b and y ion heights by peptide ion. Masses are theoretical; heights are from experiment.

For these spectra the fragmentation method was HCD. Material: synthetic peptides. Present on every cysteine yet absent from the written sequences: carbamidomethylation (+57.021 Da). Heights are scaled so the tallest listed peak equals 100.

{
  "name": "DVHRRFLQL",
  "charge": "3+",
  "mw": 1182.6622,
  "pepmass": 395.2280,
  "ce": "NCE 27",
  "MZ": [132.102, 215.103, 332.686, 406.220, 462.762, 485.291, 526.791],
  "I": [29.6, 4.9, 19.1, 32.0, 84.3, 21.2, 100.0],
  "ann": ["y1+", "b2+", "b5++", "b6++", "b7++", "y7++", "b8++"]
}

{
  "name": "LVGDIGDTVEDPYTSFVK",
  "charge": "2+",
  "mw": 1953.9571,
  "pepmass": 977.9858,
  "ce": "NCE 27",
  "MZ": [147.113, 213.160, 246.181, 270.181, 385.208, 393.250, 480.282, 498.292, 555.314, 581.329, 670.341, 744.393, 771.388, 785.885, 841.445, 870.457, 871.910, 921.444, 956.472, 999.499, 1085.515, 1114.526, 1184.583, 1285.631, 1374.642, 1400.658, 1457.679, 1570.764, 1685.791, 1742.812],
  "I": [9.5, 47.6, 9.9, 10.4, 100.0, 11.7, 24.7, 32.8, 8.5, 17.7, 14.9, 4.7, 12.8, 7.3, 99.0, 9.1, 7.4, 3.2, 38.4, 6.5, 65.8, 10.7, 33.5, 32.6, 1.8, 20.8, 92.9, 14.0, 2.4, 11.3],
  "ann": ["y1+", "b2+", "y2+", "b3+", "b4+", "y3+", "y4+", "b5+", "b6+", "y5+", "b7+", "y6+", "b8+", "y14++", "y7+", "b9+", "y16++", "y17++", "y8+", "b10+", "y9+", "b11+", "y10+", "y11+", "b13+", "y12+", "y13+", "y14+", "y15+", "y16+"]
}

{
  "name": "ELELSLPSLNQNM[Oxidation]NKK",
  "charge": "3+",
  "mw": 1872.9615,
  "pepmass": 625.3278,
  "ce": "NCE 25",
  "MZ": [147.113, 243.134, 372.177, 389.251, 446.719, 485.261, 503.261, 546.777, 572.293, 595.303, 650.329, 651.845, 695.361, 751.903, 778.388, 816.425, 872.967, 892.431, 1005.515, 1092.547, 1189.599],
  "I": [0.8, 11.6, 6.2, 0.3, 0.4, 0.4, 1.5, 2.6, 0.4, 100.0, 1.0, 32.6, 97.7, 48.0, 0.9, 44.6, 1.6, 1.6, 0.3, 1.1, 6.2],
  "ann": ["y1+", "b2+", "b3+", "y3+", "y7++", "b4+", "y8++", "y9++", "b5+", "y10++", "y5+", "y11++", "y12++", "y13++", "y6+", "y14++", "y15++", "y7+", "y8+", "y9+", "y10+"]
}

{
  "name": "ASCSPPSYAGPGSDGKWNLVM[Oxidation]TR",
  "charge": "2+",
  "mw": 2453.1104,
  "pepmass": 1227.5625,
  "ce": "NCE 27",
  "MZ": [175.119, 423.202, 503.192, 522.270, 635.354, 687.277, 749.397, 850.340, 921.377, 935.477, 978.399, 1016.465, 1024.997, 1068.513, 1120.593, 1148.528, 1322.652, 1334.532, 1476.726, 1533.748, 1604.785],
  "I": [4.0, 11.2, 4.5, 4.5, 6.1, 3.7, 6.6, 11.8, 19.8, 12.1, 7.8, 9.2, 100.0, 11.3, 24.4, 5.2, 4.1, 16.1, 16.2, 20.6, 20.2],
  "ann": ["y1+", "y3+", "b5+", "y4+", "y5+", "b7+", "y6+", "b8+", "b9+", "y7+", "b10+", "b20++", "y19++", "y20++", "y9+", "y21++", "y11+", "b14+", "y13+", "y14+", "y15+"]
}

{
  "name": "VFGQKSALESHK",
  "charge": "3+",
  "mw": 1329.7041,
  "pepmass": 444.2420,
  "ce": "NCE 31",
  "MZ": [147.113, 247.144, 284.172, 371.204, 450.251, 500.246, 542.791, 613.330, 616.325, 684.367, 718.388, 771.400, 899.495],
  "I": [42.8, 11.7, 18.2, 19.0, 16.8, 15.4, 88.0, 14.1, 100.0, 16.3, 8.9, 53.6, 22.1],
  "ann": ["y1+", "b2+", "y2+", "y3+", "y8++", "y4+", "y10++", "y5+", "y11++", "y6+", "b7+", "y7+", "y8+"]
}

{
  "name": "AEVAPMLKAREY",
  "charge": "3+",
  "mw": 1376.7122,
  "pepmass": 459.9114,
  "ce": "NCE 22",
  "MZ": [182.081, 201.087, 300.155, 455.744, 456.255, 504.271, 538.262, 539.789, 589.324, 653.845, 666.357, 779.441, 910.482, 1007.534],
  "I": [1.7, 24.6, 2.6, 0.8, 0.6, 34.8, 2.0, 32.1, 100.0, 14.8, 2.1, 1.7, 0.6, 2.8],
  "ann": ["y1+", "b2+", "b3+", "y7++", "b9++", "y8++", "y4+", "y9++", "y10++", "y11++", "y5+", "y6+", "y7+", "y8+"]
}

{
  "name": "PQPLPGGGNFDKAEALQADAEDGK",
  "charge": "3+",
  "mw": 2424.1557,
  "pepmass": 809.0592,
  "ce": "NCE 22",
  "MZ": [147.113, 204.134, 226.119, 319.161, 323.171, 436.255, 519.241, 634.268, 640.325, 673.333, 704.846, 833.364, 946.448, 946.935, 995.461, 1017.485, 1052.003, 1100.529, 1111.522, 1146.527, 1217.564],
  "I": [1.1, 3.5, 59.8, 2.3, 2.0, 13.1, 3.0, 1.4, 2.6, 1.5, 2.9, 4.0, 2.6, 1.5, 39.9, 2.2, 2.1, 100.0, 2.6, 1.7, 2.0],
  "ann": ["y1+", "y2+", "b2+", "y3+", "b3+", "b4+", "y5+", "y6+", "b13++", "y13++", "b14++", "y8+", "y9+", "y19++", "y20++", "y10+", "y21++", "y22++", "b22++", "y11+", "y12+"]
}

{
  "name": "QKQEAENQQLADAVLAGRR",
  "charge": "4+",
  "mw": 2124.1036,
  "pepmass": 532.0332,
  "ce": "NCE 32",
  "MZ": [130.085, 175.119, 257.161, 286.685, 293.153, 336.219, 357.674, 371.738, 385.219, 388.242, 414.696, 429.251, 459.279, 464.770, 478.725, 514.262, 521.312, 542.755, 572.363, 585.341, 649.370, 706.392, 714.342, 770.913, 806.432, 828.385, 956.443],
  "I": [2.0, 8.1, 1.7, 1.9, 1.3, 2.1, 1.2, 30.7, 4.6, 1.6, 3.2, 20.5, 2.7, 77.8, 4.9, 4.6, 100.0, 3.0, 2.6, 49.9, 17.2, 14.5, 3.0, 2.8, 1.7, 2.7, 1.6],
  "ann": ["y3+++", "y1+", "b2+", "y5++", "b5++", "y6++", "b6++", "y7++", "b3+", "y3+", "b7++", "y8++", "y4+", "y9++", "b8++", "b4+", "y10++", "b9++", "y5+", "y11++", "y12++", "y13++", "b6+", "y14++", "y15++", "b7+", "b8+"]
}

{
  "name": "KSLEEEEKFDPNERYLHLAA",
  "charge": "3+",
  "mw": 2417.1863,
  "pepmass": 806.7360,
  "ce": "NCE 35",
  "MZ": [161.092, 216.134, 274.176, 329.218, 411.235, 422.245, 458.261, 560.780, 587.304, 592.315, 618.293, 716.346, 723.362, 787.410, 843.484, 845.389, 916.452, 947.945, 972.526, 973.484, 980.974, 1004.487, 1073.016, 1086.569, 1120.552, 1145.553, 1183.622, 1235.579, 1298.649],
  "I": [67.2, 50.2, 33.1, 22.3, 53.1, 11.7, 31.2, 5.6, 37.1, 89.1, 49.4, 100.0, 7.4, 9.7, 14.1, 52.9, 8.3, 23.4, 10.7, 36.7, 6.9, 85.1, 72.5, 11.5, 8.1, 16.4, 99.4, 59.8, 13.8],
  "ann": ["y2+", "b2+", "y3+", "b3+", "y4+", "y7++", "b4+", "b9++", "b5+", "y10++", "b10++", "b6+", "y12++", "y13++", "y7+", "b7+", "y15++", "b15++", "y8+", "b8+", "y16++", "b16++", "b17++", "y9+", "b9+", "y19++", "y10+", "b10+", "y11+"]
}

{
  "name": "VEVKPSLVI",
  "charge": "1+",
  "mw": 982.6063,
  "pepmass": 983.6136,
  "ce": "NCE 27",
  "MZ": [229.118, 328.187, 456.282, 528.339, 553.334, 640.366, 656.434, 753.451, 755.503, 852.519],
  "I": [57.0, 52.7, 11.7, 100.0, 17.7, 11.2, 45.1, 56.4, 36.4, 99.4],
  "ann": ["b2+", "b3+", "b4+", "y5+", "b5+", "b6+", "y6+", "b7+", "y7+", "b8+"]
}

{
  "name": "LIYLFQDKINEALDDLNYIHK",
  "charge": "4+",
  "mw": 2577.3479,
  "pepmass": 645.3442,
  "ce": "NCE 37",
  "MZ": [147.113, 227.175, 284.172, 390.239, 397.256, 503.323, 509.254, 560.319, 565.796, 674.362, 779.399, 787.446, 902.473, 1017.500, 1130.584, 1201.621, 1444.707],
  "I": [26.1, 87.6, 100.0, 26.6, 29.6, 5.9, 4.7, 30.9, 7.8, 35.4, 7.9, 24.9, 33.8, 56.8, 21.3, 13.2, 15.7],
  "ann": ["y1+", "b2+", "y2+", "b3+", "y3+", "b4+", "y8++", "y4+", "y9++", "y5+", "y13++", "y6+", "y7+", "y8+", "y9+", "y10+", "y12+"]
}

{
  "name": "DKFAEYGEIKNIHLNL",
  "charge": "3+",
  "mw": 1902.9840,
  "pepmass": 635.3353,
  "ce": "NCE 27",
  "MZ": [132.102, 244.129, 246.145, 359.229, 391.198, 426.259, 462.235, 482.801, 496.288, 575.833, 648.317, 657.364, 704.859, 721.886, 723.415, 754.341, 757.404, 773.388, 811.362, 829.930, 830.938, 851.510, 886.952, 940.405, 964.594, 1053.489, 1150.658],
  "I": [11.0, 32.3, 19.8, 5.7, 18.1, 3.6, 5.0, 12.2, 9.7, 3.5, 2.6, 12.0, 6.6, 11.5, 7.6, 3.2, 44.3, 24.1, 2.5, 21.1, 100.0, 12.4, 4.1, 7.7, 3.3, 3.7, 3.4],
  "ann": ["y1+", "b2+", "y2+", "y3+", "b3+", "y7++", "b4+", "y8++", "y4+", "y10++", "b11++", "y11++", "b12++", "y12++", "y6+", "b6+", "y13++", "b13++", "b7+", "b14++", "y14++", "y7+", "b15++", "b8+", "y8+", "b9+", "y10+"]
}

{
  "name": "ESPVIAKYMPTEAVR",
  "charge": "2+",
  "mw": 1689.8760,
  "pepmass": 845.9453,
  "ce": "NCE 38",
  "MZ": [175.119, 217.082, 274.187, 314.135, 345.224, 413.203, 474.267, 526.287, 547.787, 575.315, 597.324, 672.367, 803.408, 888.483, 966.471, 1094.566, 1165.603, 1278.688, 1377.756, 1474.809],
  "I": [28.2, 5.7, 2.0, 9.0, 19.1, 20.4, 6.8, 7.4, 2.1, 1.5, 1.4, 51.0, 43.3, 1.8, 100.0, 57.9, 90.6, 34.7, 7.7, 4.3],
  "ann": ["y1+", "b2+", "y2+", "b3+", "y3+", "b4+", "y4+", "b5+", "y9++", "y5+", "b6+", "y6+", "y7+", "b8+", "y8+", "y9+", "y10+", "y11+", "y12+", "y13+"]
}

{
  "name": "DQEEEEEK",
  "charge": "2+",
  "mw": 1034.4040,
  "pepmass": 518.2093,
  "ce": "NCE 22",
  "MZ": [147.113, 244.093, 276.155, 373.135, 405.198, 460.696, 534.241, 663.283, 792.326],
  "I": [14.2, 71.2, 13.5, 16.0, 7.8, 3.1, 13.1, 38.6, 100.0],
  "ann": ["y1+", "b2+", "y2+", "b3+", "y3+", "y7++", "y4+", "y5+", "y6+"]
}